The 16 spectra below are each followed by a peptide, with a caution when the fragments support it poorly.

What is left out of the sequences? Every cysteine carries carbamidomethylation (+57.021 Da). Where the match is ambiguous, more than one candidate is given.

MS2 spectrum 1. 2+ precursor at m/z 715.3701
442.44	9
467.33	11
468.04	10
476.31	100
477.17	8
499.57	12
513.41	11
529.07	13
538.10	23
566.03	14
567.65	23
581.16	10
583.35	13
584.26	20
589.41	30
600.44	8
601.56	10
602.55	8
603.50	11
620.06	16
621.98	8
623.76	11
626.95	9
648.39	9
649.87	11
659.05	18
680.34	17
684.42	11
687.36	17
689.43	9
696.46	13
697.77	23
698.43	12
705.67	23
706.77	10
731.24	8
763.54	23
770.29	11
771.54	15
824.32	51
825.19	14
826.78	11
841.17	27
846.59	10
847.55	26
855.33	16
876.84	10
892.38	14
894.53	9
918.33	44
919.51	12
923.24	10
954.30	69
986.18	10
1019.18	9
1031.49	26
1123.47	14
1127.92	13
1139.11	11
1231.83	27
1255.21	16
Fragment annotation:
476.31: y3
589.41: y4
847.55: y6
918.33: y7
1031.49: y8
583.35: b6
954.30: b9
477.17: y3 13C
919.51: y7 13C
Possible identities: {"VVAELAEELWDR": "good, 95%"}
Elemental formula: C64H100N16O21 | Matched intensity: 31%

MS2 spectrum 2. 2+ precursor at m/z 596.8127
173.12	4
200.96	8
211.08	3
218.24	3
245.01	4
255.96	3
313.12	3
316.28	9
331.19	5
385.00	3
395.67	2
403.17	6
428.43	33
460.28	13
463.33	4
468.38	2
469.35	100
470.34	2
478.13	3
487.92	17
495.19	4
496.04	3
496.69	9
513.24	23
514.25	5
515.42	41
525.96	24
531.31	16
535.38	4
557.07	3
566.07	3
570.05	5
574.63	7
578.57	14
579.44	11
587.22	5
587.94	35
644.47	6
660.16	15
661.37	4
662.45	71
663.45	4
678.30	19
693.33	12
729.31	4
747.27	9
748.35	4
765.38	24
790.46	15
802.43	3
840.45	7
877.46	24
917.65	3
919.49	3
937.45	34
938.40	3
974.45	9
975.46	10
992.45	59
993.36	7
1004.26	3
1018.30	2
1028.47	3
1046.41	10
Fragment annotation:
218.24: y2
331.19: y3
428.43: y4
515.42: y5
662.45: y6
790.46: y7
877.46: y8
992.45: y9
496.69: y9(2+)
316.28: b3
403.17: b4
531.31: b5
678.30: b6
765.38: b7
975.46: b9
1046.41: b10
644.47: y6-H2O
974.45: y9-H2O
487.92: y9-H2O(2+)
513.24: b5-H2O
747.27: b7-H2O
1028.47: b10-H2O
173.12: a2
587.94: prec-H2O(2+)
663.45: y6 13C
993.36: y9 13C
Possible identities: {"SLDSQFSPLAK": "firm, 99%"}
Elemental formula: C53H85N13O18 | Matched intensity: 58%

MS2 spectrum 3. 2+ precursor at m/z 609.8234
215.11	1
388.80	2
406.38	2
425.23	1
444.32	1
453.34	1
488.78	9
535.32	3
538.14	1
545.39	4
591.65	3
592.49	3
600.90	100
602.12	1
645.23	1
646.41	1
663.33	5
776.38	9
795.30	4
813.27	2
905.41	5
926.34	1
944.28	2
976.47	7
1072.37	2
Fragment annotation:
406.38: y3
535.32: y4
663.33: y5
776.38: y6
388.80: y6(2+)
905.41: y7
976.47: y8
488.78: y8(2+)
545.39: y9(2+)
795.30: b7-H2O
926.34: b8-H2O
215.11: a2
600.90: prec-H2O(2+)
Possible identities: {"ELAELQEMKK": "firm, 99%"}
Elemental formula: C52H91N13O18S | Matched intensity: 88%

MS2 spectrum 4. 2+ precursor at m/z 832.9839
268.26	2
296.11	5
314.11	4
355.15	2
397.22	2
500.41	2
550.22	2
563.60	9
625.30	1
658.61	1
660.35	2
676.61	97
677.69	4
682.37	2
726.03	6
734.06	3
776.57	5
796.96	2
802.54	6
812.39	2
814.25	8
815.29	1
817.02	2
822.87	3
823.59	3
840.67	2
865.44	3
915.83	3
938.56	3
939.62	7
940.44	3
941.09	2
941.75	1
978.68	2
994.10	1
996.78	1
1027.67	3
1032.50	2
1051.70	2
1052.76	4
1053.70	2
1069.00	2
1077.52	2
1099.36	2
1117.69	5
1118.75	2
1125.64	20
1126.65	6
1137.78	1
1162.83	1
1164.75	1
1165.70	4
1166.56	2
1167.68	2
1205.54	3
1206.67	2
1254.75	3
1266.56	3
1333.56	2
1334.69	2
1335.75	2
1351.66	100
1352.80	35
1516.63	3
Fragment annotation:
802.54: y6
1125.64: y9
563.60: y9(2+)
1254.75: y10
1351.66: y11
676.61: y11(2+)
726.03: y12(2+)
776.57: y13(2+)
314.11: b3
296.11: b3-H2O
1126.65: y9 13C
1352.80: y11 13C
Possible identities: {"(+42.01)-ATVPEPLIWEIVKK": "good, 95%"}
Elemental formula: C80H129N17O21 | Matched intensity: 70%

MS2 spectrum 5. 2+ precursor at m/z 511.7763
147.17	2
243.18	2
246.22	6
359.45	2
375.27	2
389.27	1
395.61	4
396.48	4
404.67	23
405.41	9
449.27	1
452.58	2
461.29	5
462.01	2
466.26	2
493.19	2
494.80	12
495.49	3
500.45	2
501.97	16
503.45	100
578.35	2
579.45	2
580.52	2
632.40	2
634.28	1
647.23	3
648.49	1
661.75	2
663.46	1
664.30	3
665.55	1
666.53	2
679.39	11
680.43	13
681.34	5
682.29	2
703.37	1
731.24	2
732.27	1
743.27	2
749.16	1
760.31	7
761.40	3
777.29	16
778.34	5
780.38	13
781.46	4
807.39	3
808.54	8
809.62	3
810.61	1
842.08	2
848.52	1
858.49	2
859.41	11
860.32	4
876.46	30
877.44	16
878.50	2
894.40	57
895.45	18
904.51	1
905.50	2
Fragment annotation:
246.22: y2
780.38: y6
894.40: y7
664.30: b5
777.29: b6
876.46: b7
647.23: b5-NH3
760.31: b6-NH3
859.41: b7-NH3
761.40: b6-NH3 13C
778.34: b6 13C
781.46: y6 13C
860.32: b7-NH3 13C
895.45: y7 13C
Possible identities: {"KNNCFLVK": "good, 85%", "anything else": "speculative, 15%"}
Elemental formula: C45H75N13O12S | Matched intensity: 38%

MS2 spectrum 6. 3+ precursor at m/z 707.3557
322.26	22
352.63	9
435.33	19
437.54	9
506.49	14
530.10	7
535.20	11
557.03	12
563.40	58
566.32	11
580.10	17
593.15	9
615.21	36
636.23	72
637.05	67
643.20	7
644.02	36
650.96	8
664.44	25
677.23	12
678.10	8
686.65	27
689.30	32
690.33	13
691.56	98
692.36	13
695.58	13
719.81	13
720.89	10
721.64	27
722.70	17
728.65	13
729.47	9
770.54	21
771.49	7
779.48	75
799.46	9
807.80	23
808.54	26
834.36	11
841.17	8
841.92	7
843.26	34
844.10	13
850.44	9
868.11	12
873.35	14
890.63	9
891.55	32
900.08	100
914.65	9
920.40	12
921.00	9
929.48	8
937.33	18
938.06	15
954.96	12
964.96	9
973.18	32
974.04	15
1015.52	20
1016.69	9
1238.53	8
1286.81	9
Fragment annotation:
322.26: y2
435.33: y3
506.49: y4
563.40: y5
664.44: y6
891.55: y9
580.10: b10(2+)
615.21: b11(2+)
644.02: b12(2+)
779.48: b15(2+)
807.80: b16(2+)
843.26: b17(2+)
900.08: b18(2+)
691.56: b13-H2O(2+)
770.54: b15-H2O(2+)
Possible identities: {"DRDDWVNSVAAGLGTGALFR": "firm, 99%"}
Elemental formula: C92H142N28O30 | Matched intensity: 45%

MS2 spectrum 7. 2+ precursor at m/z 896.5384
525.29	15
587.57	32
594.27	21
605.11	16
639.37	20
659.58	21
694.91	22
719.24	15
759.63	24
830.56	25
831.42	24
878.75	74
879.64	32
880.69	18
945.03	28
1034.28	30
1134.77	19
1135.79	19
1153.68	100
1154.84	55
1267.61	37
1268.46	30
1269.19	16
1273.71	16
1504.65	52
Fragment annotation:
587.57: y5
759.63: y7
830.56: y8
1153.68: y11
1267.61: y12
525.29: b5
639.37: b6
1134.77: b11
1504.65: b15
1135.79: y11-H2O
719.24: b7-NH3
1154.84: y11 13C
1268.46: y12 13C
Possible identities: {"ILNALNPLLATAGLELR": "good, 90%"}
Elemental formula: C81H142N22O23 | Matched intensity: 58%

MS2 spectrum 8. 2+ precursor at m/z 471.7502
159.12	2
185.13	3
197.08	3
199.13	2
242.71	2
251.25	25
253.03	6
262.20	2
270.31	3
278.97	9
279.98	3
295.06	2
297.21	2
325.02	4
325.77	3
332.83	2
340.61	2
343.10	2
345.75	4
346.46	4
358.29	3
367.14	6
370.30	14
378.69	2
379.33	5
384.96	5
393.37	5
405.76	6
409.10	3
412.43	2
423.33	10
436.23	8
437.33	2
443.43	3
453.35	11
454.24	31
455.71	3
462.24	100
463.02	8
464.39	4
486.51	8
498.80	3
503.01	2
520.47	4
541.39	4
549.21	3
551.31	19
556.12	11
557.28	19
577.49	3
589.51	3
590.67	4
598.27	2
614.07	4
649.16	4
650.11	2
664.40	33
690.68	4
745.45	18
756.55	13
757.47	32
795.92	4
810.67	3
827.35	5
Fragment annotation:
423.33: y3
551.31: y4
664.40: y5
278.97: b2
251.25: a2
Possible identities: {"DYIQYLK": "fair, 70%", "anything else": "speculative, 30%"}

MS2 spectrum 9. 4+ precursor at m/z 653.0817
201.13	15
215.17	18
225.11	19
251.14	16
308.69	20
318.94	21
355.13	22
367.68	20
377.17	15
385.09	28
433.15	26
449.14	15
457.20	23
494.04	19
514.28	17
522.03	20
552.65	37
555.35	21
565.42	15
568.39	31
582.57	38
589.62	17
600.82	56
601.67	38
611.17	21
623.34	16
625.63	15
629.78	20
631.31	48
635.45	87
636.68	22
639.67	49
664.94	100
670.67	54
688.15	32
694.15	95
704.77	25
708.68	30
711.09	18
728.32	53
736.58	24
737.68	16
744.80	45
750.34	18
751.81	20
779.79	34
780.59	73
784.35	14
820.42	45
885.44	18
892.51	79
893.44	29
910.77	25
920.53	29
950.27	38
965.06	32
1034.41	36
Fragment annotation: no ion series assigned
Possible identities: not identified

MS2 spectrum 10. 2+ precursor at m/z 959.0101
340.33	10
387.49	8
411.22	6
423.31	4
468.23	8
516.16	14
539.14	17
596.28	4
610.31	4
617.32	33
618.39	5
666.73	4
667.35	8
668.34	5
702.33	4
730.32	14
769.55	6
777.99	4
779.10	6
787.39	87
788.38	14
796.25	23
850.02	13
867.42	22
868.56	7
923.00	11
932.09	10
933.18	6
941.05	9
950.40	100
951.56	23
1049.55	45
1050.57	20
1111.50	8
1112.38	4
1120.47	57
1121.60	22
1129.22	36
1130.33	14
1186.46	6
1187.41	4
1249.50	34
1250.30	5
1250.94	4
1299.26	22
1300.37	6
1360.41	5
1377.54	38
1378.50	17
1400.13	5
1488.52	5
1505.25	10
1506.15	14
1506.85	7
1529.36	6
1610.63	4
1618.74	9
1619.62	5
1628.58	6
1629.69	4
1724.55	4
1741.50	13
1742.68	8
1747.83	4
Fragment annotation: no ion series assigned
Possible identities: unassigned

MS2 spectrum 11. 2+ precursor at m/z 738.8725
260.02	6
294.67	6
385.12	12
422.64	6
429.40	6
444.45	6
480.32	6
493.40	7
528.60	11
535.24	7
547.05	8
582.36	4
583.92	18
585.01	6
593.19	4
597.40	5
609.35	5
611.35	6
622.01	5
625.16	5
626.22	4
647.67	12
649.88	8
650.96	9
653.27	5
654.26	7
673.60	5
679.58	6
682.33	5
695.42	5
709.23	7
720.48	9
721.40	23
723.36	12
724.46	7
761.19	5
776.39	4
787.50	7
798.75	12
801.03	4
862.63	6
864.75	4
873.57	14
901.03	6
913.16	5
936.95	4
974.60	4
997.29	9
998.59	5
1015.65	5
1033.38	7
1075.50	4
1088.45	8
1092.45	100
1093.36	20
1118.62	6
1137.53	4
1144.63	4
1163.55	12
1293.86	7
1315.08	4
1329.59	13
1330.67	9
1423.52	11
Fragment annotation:
480.32: y3
1092.45: y9
547.05: y9(2+)
1163.55: y10
582.36: y10(2+)
682.33: y12(2+)
385.12: b4
654.26: b7
997.29: b10
1144.63: b11
1075.50: y9-NH3
535.24: b6-H2O
1093.36: y9 13C
Possible identities: {"IAEAPATDLDFWK": "good, 85%", "anything else": "speculative, 15%"}
Elemental formula: C69H101N15O21 | Matched intensity: 35%

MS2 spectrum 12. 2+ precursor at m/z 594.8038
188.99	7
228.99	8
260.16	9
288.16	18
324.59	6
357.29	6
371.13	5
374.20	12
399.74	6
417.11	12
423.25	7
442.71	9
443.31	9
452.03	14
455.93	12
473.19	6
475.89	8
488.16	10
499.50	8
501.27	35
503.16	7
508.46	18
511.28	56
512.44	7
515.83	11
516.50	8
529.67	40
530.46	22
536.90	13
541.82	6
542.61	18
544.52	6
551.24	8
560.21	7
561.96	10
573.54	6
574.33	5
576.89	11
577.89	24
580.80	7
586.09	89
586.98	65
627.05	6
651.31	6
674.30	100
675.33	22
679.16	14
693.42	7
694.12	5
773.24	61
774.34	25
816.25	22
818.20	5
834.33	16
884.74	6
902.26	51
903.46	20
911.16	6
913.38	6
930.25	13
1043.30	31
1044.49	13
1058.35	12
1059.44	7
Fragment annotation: no ion series assigned
Possible identities: no confident match

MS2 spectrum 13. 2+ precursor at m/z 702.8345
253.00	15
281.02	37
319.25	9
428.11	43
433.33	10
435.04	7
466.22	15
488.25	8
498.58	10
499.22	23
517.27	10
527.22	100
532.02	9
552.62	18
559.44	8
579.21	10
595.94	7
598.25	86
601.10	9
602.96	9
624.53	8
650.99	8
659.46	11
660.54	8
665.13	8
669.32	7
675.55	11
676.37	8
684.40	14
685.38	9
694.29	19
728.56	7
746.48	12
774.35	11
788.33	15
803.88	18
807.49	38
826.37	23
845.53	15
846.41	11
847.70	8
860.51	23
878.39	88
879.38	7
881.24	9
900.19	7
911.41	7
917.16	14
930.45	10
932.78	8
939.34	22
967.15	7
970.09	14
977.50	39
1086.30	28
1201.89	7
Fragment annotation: no ion series assigned
Possible identities: unassigned

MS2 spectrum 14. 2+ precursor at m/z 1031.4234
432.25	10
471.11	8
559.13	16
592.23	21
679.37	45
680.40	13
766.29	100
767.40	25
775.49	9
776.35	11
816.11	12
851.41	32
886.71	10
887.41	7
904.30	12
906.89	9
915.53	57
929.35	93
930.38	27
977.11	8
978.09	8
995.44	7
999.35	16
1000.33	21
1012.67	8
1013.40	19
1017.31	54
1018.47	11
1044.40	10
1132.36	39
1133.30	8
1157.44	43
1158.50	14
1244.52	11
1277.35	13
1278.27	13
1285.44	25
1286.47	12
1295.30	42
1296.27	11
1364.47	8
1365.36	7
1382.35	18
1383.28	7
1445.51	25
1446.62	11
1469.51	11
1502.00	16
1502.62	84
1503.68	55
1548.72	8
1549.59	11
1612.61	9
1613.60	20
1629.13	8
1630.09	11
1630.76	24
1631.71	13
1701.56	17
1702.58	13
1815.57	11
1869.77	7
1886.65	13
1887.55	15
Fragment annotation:
432.25: y3
592.23: y4
679.37: y5
766.29: y6
929.35: y7
1044.40: y8
1157.44: y9
1285.44: y10
1445.51: y11
1502.62: y12
1701.56: y14
851.41: y14(2+)
886.71: y15(2+)
915.53: y16(2+)
995.44: y17(2+)
559.13: b6
776.35: b8
904.30: b9
1017.31: b10
1132.36: b11
1295.30: b12
1382.35: b13
1469.51: b14
1815.57: b16
1886.65: b17
1612.61: y13-H2O
1613.60: y13-NH3
999.35: b10-H2O
1000.33: b10-NH3
1277.35: b12-H2O
1364.47: b13-H2O
1869.77: b17-NH3
680.40: y5 13C
767.40: y6 13C
930.38: y7 13C
1018.47: b10 13C
1133.30: b11 13C
1158.50: y9 13C
1278.27: b12-H2O 13C
1286.47: y10 13C
1296.27: b12 13C
1383.28: b13 13C
1446.62: y11 13C
1503.68: y12 13C
1702.58: y14 13C
1887.55: b17 13C
Possible identities: {"ACGAAQGCQIDYSSCWAR picked at isotope +1": "good, 90%"}
Elemental formula: C83H125N27O29S3 | Matched intensity: 85%

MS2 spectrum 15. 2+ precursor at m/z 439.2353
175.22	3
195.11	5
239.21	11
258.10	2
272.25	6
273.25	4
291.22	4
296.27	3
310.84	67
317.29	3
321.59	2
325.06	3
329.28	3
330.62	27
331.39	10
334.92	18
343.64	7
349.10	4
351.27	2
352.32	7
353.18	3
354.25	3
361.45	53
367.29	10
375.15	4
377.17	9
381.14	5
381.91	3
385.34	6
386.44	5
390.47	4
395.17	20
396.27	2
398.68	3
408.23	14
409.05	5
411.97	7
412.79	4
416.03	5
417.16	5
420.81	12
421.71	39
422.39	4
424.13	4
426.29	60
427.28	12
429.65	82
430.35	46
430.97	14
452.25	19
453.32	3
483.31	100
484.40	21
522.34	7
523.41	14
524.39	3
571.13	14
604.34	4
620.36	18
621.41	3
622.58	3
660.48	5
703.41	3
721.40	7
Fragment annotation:
175.22: y1
329.28: y3
426.29: y4
483.31: y5
620.36: y6
310.84: y6(2+)
721.40: y7
361.45: y7(2+)
258.10: b3
395.17: b4
452.25: b5
408.23: y4-H2O
377.17: b4-H2O
430.35: prec-H2O(2+)
396.27: b4 13C
409.05: y4-H2O 13C
427.28: y4 13C
453.32: b5 13C
484.40: y5 13C
621.41: y6 13C
Possible identities: {"GVTHGPPGR": "good, 90%"}
Elemental formula: C37H60N14O11 | Matched intensity: 55%

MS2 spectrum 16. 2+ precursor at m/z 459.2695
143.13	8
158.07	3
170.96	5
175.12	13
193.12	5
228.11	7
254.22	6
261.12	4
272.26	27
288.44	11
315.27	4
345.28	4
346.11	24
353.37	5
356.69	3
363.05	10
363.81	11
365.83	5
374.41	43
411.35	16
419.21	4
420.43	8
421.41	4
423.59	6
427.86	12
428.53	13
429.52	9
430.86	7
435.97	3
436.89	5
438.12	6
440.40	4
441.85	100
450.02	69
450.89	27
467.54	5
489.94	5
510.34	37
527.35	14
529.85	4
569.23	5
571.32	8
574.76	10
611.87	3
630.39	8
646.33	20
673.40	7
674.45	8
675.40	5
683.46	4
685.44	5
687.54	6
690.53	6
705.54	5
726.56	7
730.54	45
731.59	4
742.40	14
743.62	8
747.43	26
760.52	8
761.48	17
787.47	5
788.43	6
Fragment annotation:
175.12: y1
272.26: y2
527.35: y4
747.43: y6
374.41: y6(2+)
228.11: b3
646.33: b6
158.07: y1-NH3
254.22: y2-H2O
510.34: y4-NH3
673.40: y5-NH3
143.13: a2
450.02: prec-H2O(2+)
Possible identities: {"GLGYVRPR": "good, 95%"}
Elemental formula: C41H68N14O10 | Matched intensity: 35%

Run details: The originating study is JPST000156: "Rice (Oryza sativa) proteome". Organism(s): Oryza sativa. Protease: trypsin. The instrument used was LTQ Orbitrap. Low-resolution MS/MS; allow 0.5 m/z on fragment masses.